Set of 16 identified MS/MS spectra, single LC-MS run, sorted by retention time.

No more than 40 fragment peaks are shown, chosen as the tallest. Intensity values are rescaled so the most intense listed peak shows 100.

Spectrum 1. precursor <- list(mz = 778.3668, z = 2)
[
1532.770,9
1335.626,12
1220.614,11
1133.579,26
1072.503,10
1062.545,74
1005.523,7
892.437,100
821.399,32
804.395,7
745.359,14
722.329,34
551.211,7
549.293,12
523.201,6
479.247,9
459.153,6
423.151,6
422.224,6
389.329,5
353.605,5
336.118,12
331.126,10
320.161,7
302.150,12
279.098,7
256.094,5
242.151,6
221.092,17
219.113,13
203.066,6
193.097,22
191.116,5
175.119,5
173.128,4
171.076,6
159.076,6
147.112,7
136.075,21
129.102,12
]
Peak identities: 147.11 -> y1; 422.22 -> y4; 479.25 -> y5; 722.33 -> y7; 821.40 -> y8; 892.44 -> y9; 1005.52 -> y10; 1062.55 -> y11; 1133.58 -> y12; 1220.61 -> y13; 1335.63 -> y14; 221.09 -> b2; 336.12 -> b3; 423.15 -> b4; 551.21 -> b6; 129.10 -> y1-H2O; 193.10 -> a2; 159.08 -> int. SA; 203.07 -> int. DS; 242.15 -> int. AGI; 279.10 -> int. YD; 331.13 -> int. DSAG; 136.08 -> immonium Y
Best hit: GYDSAGIAVNEGSSTK
P(correct): 99%
Theoretical neutral mass: 1554.7162 Da
Residues the ladder does not order: G1-Y2, N10-E11, S13-T15

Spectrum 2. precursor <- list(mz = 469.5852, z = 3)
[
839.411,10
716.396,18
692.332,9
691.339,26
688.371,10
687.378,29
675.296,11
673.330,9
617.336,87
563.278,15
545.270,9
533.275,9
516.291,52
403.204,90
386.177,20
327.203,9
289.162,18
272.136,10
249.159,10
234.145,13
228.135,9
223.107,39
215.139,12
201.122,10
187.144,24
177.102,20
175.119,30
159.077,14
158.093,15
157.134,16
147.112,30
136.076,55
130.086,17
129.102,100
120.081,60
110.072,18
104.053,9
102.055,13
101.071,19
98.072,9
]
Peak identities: 175.12 -> y1; 289.16 -> y3; 403.20 -> y4; 516.29 -> y5; 617.34 -> y6; 716.40 -> y7; 159.08 -> b2; 563.28 -> b5; 691.34 -> b6; 158.09 -> y1-NH3; 272.14 -> y3-NH3; 386.18 -> y4-NH3; 545.27 -> b5-H2O; 673.33 -> b6-H2O; 187.14 -> int. TI-CO; 201.12 -> int. VT; 215.14 -> int. TI; 228.14 -> int. QV; 533.28 -> int. KFEQ; 101.07 -> immonium Q; 102.06 -> immonium E; 120.08 -> immonium F
Best hit: GTKFEQVTINGGR
P(correct): 99%
Theoretical neutral mass: 1405.7314 Da
Residues the ladder does not order: G1-T2, K3-E5

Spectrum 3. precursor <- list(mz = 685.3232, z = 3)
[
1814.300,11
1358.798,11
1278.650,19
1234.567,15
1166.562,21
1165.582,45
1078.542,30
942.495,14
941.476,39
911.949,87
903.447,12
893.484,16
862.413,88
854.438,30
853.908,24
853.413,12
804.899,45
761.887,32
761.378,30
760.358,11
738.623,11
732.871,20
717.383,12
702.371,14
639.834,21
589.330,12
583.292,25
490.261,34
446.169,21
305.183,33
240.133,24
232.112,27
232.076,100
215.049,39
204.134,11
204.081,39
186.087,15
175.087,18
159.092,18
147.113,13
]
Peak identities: 147.11 -> y1; 204.13 -> y2; 305.18 -> y3; 490.26 -> y5; 589.33 -> y6; 717.38 -> y7; 854.44 -> y8; 941.48 -> y9; 1078.54 -> y10; 1165.58 -> y11; 583.29 -> y11 2+; 1278.65 -> y12; 639.83 -> y12 2+; 732.87 -> y13 2+; 761.38 -> y14 2+; 804.90 -> y15 2+; 862.41 -> y16 2+; 911.95 -> y17 2+; 232.08 -> b2; 446.17 -> b4; 853.41 -> y16-H2O 2+; 853.91 -> y16-NH3 2+; 903.45 -> y17-NH3 2+; 204.08 -> a2; 186.09 -> int. GQ; 159.09 -> immonium W; 761.89 -> y14 2+ isotope
Best hit: AC[Carbamidomethyl]VDSGWISHSHQVGQTGK
P(correct): 99%
Theoretical neutral mass: 2052.9436 Da
Residues the ladder does not order: A1-C2, G15-Q16

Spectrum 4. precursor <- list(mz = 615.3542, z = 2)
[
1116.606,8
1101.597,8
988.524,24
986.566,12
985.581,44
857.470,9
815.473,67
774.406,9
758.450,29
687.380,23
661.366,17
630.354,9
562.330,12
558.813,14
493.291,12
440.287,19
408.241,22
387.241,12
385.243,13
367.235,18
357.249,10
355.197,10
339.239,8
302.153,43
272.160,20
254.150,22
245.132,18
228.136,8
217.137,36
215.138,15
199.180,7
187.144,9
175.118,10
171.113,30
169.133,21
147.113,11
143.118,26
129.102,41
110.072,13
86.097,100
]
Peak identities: 147.11 -> y1; 562.33 -> y5; 758.45 -> y7; 815.47 -> y8; 408.24 -> y8 2+; 985.58 -> y10; 493.29 -> y10 2+; 558.81 -> y11 2+; 245.13 -> b2; 302.15 -> b3; 129.10 -> y1-H2O; 217.14 -> a2; 143.12 -> int. GI-CO; 171.11 -> int. GI; 228.14 -> int. GIG; 254.15 -> int. GPV; 355.20 -> int. PVAS; 367.24 -> int. IGPV; 86.10 -> immonium L/I
Best hit: IMGIGPVASTRK
P(correct): 99%
Theoretical neutral mass: 1228.6962 Da
Residues the ladder does not order: P6-V7, A8-R11

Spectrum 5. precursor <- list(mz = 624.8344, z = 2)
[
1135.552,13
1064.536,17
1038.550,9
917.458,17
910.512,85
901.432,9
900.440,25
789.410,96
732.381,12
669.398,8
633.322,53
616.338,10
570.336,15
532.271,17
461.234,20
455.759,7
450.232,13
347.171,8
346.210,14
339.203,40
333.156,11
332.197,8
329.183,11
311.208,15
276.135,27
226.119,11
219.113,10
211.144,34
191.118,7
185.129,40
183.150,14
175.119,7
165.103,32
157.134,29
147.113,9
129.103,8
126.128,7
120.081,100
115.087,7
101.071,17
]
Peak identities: 147.11 -> y1; 346.21 -> y3; 461.23 -> y4; 532.27 -> y5; 633.32 -> y6; 732.38 -> y7; 789.41 -> y8; 917.46 -> y9; 1064.54 -> y10; 1135.55 -> y11; 185.13 -> b2; 332.20 -> b3; 616.34 -> b6; 129.10 -> y1-H2O; 329.18 -> y3-NH3; 900.44 -> y9-NH3; 450.23 -> y9-H2O 2+; 157.13 -> a2; 191.12 -> int. AF-CO; 219.11 -> int. AF; 276.14 -> int. FQ; 333.16 -> int. FQG; 347.17 -> int. AFQ; 101.07 -> immonium Q; 120.08 -> immonium F
Best hit: IAFQGVTADQAK
P(correct): 99%
Theoretical neutral mass: 1247.6510 Da
Residues the ladder does not order: Q10-A11

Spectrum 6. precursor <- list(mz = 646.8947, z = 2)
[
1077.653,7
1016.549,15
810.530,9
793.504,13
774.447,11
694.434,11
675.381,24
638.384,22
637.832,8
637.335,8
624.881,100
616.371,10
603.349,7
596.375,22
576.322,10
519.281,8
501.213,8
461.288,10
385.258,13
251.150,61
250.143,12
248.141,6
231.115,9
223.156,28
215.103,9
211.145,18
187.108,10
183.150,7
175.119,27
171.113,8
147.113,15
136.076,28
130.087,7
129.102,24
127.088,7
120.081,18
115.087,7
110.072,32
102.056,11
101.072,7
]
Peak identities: 175.12 -> y1; 385.26 -> y3; 810.53 -> y7; 596.38 -> y11 2+; 694.43 -> y6-NH3; 793.50 -> y7-NH3; 1077.65 -> y10-NH3; 171.11 -> a2; 638.38 -> parent-NH3 2+
Best hit: TPGNIVAVRPLR
P(correct): 90%
Theoretical neutral mass: 1291.7725 Da
Residues the ladder does not order: P2-I5, V6-R9, P10-L11

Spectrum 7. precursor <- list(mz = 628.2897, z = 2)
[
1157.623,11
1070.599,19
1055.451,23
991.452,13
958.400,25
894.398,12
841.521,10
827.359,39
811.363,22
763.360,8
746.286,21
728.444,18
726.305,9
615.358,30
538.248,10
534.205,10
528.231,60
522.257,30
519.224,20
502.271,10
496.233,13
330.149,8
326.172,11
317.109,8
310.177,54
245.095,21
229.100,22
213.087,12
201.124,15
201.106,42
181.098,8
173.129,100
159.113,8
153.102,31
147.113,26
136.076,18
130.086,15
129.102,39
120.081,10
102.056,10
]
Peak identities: 147.11 -> y1; 310.18 -> y2; 522.26 -> y4; 726.31 -> y6; 827.36 -> y7; 958.40 -> y8; 1055.45 -> y9; 528.23 -> y9 2+; 201.12 -> b2; 129.10 -> y1-H2O; 130.09 -> y1-NH3; 763.36 -> y7-CH4SO; 894.40 -> y8-CH4SO; 991.45 -> y9-CH4SO; 496.23 -> y9-CH4SO 2+; 519.22 -> y9-H2O 2+; 173.13 -> a2; 201.11 -> int. PM-CO; 213.09 -> int. PD; 229.10 -> int. PM; 245.10 -> int. M[Oxidation]P; 330.15 -> int. PMT; 534.21 -> int. PMTGM[Oxidation]; 136.08 -> immonium Y
Best hit: SLPMTGM[Oxidation]PDYK
P(correct): 95%
Theoretical neutral mass: 1254.5624 Da
Residues the ladder does not order: S1-L2, G6-M7, P8-D9

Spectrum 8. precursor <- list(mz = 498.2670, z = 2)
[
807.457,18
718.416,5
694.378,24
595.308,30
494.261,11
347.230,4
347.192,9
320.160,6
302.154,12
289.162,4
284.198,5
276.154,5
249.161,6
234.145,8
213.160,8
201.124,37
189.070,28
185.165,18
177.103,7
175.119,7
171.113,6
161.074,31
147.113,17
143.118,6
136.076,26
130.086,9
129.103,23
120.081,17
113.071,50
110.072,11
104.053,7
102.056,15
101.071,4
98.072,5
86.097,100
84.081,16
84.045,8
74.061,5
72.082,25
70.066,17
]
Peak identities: 147.11 -> y1; 276.15 -> y2; 347.19 -> y3; 494.26 -> y4; 595.31 -> y5; 694.38 -> y6; 807.46 -> y7; 189.07 -> b2; 302.15 -> b3; 129.10 -> y1-H2O; 130.09 -> y1-NH3; 161.07 -> a2; 185.17 -> int. LV-CO; 201.12 -> int. VT; 213.16 -> int. LV; 320.16 -> int. TFA; 72.08 -> immonium V; 74.06 -> immonium T; 84.05 -> immonium E-H2O; 84.08 -> immonium K-NH3; 86.10 -> immonium L/I; 102.06 -> immonium E; 104.05 -> immonium M; 120.08 -> immonium F
Best hit: GMLVTFAEK
P(correct): 99%
Theoretical neutral mass: 994.5158 Da
Residues the ladder does not order: G1-M2

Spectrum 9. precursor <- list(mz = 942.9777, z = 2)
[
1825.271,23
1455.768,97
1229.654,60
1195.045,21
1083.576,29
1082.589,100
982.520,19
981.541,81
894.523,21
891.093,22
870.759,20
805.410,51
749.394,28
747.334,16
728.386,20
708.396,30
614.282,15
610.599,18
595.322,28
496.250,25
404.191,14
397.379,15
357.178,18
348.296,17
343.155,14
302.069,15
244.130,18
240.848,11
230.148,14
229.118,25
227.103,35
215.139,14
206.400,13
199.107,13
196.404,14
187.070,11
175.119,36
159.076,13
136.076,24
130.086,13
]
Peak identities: 175.12 -> y1; 496.25 -> y4; 595.32 -> y5; 708.40 -> y6; 981.54 -> y9; 1082.59 -> y10; 1229.65 -> y11; 1455.77 -> y13; 728.39 -> y13 2+; 229.12 -> b2; 199.11 -> int. PE-CO; 227.10 -> int. PE; 136.08 -> immonium Y
Best hit: LDSNPEFTSSVIVSYAR
P(correct): 99%
Theoretical neutral mass: 1883.9265 Da
Residues the ladder does not order: L1-D2, S3-N4, P5-E6, S9-V11, S14-A16

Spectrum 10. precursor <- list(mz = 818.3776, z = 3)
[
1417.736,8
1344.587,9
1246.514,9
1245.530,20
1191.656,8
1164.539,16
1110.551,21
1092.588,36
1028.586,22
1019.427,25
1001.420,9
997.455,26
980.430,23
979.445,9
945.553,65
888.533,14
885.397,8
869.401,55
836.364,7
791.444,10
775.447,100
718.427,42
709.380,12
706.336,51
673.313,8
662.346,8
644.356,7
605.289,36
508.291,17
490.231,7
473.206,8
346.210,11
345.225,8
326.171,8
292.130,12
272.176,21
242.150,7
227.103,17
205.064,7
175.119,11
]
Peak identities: 346.21 -> y3; 605.29 -> y6; 706.34 -> y7; 869.40 -> y8; 997.46 -> y9; 1110.55 -> y10; 662.35 -> b6; 979.45 -> y9-H2O; 980.43 -> y9-NH3; 490.23 -> y9-H2O 2+
Best hit: LSYQGLNM[Oxidation]EQYLQYTGSDAQK
P(correct): 90%
Theoretical neutral mass: 2452.1217 Da
Residues the ladder does not order: L1-L6, N7-Y11, G16-D18, A19-K21

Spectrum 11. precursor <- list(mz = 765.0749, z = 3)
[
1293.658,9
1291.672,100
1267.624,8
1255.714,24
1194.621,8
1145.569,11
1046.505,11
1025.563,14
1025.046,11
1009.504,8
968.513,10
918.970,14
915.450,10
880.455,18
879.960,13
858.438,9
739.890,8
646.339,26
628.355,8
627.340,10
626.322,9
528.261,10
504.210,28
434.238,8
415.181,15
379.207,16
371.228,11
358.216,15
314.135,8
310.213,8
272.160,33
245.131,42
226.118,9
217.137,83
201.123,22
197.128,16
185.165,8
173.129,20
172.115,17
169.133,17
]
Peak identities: 434.24 -> y4; 1009.50 -> y9; 1194.62 -> y11; 1291.67 -> y12; 646.34 -> y12 2+; 918.97 -> y17 2+; 968.51 -> y18 2+; 1025.05 -> y19 2+; 245.13 -> b2; 358.22 -> b3; 217.14 -> a2; 173.13 -> int. VT-CO; 201.12 -> int. VT
Best hit: MILVTTETIPGKDFEALGMVK
P(correct): 90%
Theoretical neutral mass: 2292.2109 Da
Residues the ladder does not order: M1-I2, T5-I9, G11-K12, D13-L17, G18-K21

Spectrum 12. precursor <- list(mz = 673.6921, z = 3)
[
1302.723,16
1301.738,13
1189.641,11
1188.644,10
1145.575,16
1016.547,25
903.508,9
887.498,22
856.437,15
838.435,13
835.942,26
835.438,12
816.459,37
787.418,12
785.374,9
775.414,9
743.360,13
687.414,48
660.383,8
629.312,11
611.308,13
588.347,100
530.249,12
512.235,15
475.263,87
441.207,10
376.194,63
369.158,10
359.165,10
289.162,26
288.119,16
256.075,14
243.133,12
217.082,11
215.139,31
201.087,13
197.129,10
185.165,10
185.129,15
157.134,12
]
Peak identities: 660.38 -> y5; 775.41 -> y6; 903.51 -> y7; 1188.64 -> y10; 1301.74 -> y11; 185.13 -> b2; 157.13 -> a2; 1189.64 -> y10 isotope
Best hit: IAYPC[Carbamidomethyl]LLAVDKDIFQPR
P(correct): 90%
Theoretical neutral mass: 2018.0659 Da
Residues the ladder does not order: I1-A2, Y3-L6, A8-D10, I13-R17

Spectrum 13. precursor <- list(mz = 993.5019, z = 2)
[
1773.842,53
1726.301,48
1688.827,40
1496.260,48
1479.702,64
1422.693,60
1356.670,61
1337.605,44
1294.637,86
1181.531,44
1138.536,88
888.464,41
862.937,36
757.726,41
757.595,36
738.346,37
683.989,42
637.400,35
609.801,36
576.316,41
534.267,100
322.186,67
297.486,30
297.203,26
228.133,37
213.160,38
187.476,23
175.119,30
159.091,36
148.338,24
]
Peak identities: 175.12 -> y1; 322.19 -> y2; 534.27 -> y4; 1138.54 -> y10; 1294.64 -> y12; 1422.69 -> y14; 1479.70 -> y15; 1773.84 -> y17; 213.16 -> b2; 228.13 -> int. AGV
Best hit: IVFFGGAGVSTESSIPDFR
P(correct): 90%
Theoretical neutral mass: 1984.9894 Da
Residues the ladder does not order: I1-V2, G6-A7, G8-V9, S10-I15, P16-D17

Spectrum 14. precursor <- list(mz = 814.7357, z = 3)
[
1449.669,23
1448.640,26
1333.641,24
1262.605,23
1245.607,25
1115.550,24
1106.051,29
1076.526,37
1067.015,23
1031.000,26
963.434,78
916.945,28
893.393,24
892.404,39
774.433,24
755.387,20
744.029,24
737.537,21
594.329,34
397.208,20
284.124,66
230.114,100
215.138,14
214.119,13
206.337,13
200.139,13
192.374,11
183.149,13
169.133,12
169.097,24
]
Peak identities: 892.40 -> y9; 963.43 -> y10; 1076.53 -> y11; 1262.61 -> y12; 1333.64 -> y13; 916.95 -> y18 2+; 1031.00 -> y20 2+; 214.12 -> b3; 230.11 -> y5-H2O 2+; 169.10 -> int. AP; 284.12 -> int. PAD; 397.21 -> int. PADL
Best hit: AAAPADLAEAIDAWIAGKDDGDASK
P(correct): 90%
Theoretical neutral mass: 2441.1710 Da
Residues the ladder does not order: P4-A5, D6-L7, A8-D12, G17-K25

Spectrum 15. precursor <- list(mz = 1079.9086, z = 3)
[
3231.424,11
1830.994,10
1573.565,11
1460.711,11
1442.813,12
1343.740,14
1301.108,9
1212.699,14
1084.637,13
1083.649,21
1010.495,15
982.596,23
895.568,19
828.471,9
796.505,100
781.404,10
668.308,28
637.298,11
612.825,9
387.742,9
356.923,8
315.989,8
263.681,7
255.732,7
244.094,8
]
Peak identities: 796.51 -> y7; 895.57 -> y8; 982.60 -> y9; 1083.65 -> y10; 1212.70 -> y11; 637.30 -> b5; 1010.50 -> b8; 244.09 -> int. QD
Best hit: IVYTC[Carbamidomethyl]PLYGGTVLQDVVM[Oxidation]ETSVPQIAVLR
P(correct): 90%
Theoretical neutral mass: 3236.6825 Da
Residues the ladder does not order: I1-C5, P6-Y8, G9-M18, P23-R29

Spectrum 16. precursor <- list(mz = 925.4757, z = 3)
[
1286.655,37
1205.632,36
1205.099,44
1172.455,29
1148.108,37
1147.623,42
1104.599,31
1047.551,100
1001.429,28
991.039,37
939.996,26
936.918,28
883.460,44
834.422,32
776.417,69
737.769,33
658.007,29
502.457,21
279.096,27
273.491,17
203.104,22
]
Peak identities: 776.42 -> y13 2+; 883.46 -> y15 2+; 940.00 -> y16 2+; 1047.55 -> y18 2+; 1147.62 -> y20 2+; 1286.66 -> y22 2+; 203.10 -> b2; 279.10 -> int. YD
Best hit: TTYDSINTIVDEIFASYLSRPNVR
P(correct): 90%
Theoretical neutral mass: 2773.3923 Da
Residues the ladder does not order: Y3-D4, S5-I6, N7-T8, V10-D11, E12-R24

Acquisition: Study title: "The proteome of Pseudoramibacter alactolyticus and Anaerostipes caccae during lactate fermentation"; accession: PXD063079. The study's record names Anaerostipes caccae and Pseudoramibacter alactolyticus. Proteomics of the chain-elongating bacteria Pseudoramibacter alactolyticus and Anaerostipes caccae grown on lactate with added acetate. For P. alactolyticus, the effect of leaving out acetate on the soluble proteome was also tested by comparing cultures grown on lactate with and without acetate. Recorded for this sample: material: cells; time: mid-exponential phase. enzyme=trypsin. Measured on Q Exactive (HCD).